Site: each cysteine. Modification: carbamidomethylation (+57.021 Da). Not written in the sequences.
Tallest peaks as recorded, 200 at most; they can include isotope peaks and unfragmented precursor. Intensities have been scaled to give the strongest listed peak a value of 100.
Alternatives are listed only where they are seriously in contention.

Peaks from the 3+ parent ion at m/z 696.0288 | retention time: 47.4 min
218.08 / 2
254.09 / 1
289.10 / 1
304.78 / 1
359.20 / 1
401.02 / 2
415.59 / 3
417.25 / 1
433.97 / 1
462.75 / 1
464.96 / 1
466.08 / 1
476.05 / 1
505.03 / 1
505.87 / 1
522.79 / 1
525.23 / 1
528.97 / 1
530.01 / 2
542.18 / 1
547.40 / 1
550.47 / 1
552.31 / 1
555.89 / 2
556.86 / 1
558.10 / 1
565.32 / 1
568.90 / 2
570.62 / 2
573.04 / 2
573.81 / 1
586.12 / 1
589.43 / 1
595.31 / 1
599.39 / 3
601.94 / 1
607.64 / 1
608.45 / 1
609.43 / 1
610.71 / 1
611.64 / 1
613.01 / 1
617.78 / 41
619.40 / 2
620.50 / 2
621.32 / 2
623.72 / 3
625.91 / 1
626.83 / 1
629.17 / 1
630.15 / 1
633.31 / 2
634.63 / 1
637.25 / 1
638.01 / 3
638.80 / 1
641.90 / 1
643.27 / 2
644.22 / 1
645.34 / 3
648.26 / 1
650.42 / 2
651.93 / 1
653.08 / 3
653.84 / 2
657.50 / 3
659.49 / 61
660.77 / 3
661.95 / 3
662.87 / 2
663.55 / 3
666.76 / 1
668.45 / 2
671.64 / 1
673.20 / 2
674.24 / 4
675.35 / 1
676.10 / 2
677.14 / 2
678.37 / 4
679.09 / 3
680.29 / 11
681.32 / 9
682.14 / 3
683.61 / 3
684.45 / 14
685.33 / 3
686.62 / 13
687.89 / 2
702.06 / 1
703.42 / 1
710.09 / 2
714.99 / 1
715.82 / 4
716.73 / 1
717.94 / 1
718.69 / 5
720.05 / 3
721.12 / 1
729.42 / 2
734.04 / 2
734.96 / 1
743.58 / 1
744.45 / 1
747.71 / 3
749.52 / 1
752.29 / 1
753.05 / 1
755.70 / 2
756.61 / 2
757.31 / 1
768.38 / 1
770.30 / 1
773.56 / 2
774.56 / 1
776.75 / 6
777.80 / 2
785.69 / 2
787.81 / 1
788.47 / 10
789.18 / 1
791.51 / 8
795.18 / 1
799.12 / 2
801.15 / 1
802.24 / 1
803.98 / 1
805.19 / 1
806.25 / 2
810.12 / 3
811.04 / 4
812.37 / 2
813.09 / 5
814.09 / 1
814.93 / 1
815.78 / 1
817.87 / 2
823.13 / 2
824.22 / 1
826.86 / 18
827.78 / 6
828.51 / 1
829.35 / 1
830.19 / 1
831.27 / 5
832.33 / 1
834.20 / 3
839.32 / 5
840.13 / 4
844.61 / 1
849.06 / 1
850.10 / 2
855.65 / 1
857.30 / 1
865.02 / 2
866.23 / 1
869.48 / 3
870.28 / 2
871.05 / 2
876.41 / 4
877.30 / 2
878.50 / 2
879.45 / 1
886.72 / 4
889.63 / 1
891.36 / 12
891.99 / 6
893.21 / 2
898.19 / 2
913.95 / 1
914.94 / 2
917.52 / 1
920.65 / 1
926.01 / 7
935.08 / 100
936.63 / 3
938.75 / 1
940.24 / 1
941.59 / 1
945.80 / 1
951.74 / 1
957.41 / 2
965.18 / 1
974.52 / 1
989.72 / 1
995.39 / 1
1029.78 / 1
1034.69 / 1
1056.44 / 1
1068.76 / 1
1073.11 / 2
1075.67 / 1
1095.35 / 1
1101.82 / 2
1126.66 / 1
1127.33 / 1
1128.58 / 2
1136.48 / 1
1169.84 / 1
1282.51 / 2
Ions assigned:
734.04,y14²⁺
791.51,y15²⁺
826.86,y16²⁺
891.36,y17²⁺
935.08,y18²⁺
813.09,b17²⁺
617.78,y18-H2O³⁺
Sequence: GCSEADAILLAAIGGPKWEK, 99%
Modified residues: only the fixed ones | Elemental formula: C92H148N24O29S | Mass error: +3.9 ppm | Matched intensity: 29% | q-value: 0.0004 | From protein: 3-isopropylmalate dehydrogenase (leuB, A0A2T5IAW4) | Location: 62-81 | Taxon: Trichococcus patagoniensis | Order taken from the database: G1-C2, A7-K17, W18-K20

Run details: This one is from Trichococcus patagoniensis. Cells lysed by French press; 40 µg protein run briefly on SDS gel, Coomassie stained, reduced and carbamidomethylated, cut into 4 slices, in-gel trypsin digestion; nanoLC–LTQ-Orbitrap XL MS/MS. Recorded for this sample: strain: DSM 18806T; material: cells; treatment: growth at 0 °C; extract: French press lysate, in-gel tryptic digest; fraction: gel slice c. Proteolysis was carried out with trypsin. Fragmentation | CID. Fragment m/z values are accurate only to about 0.5.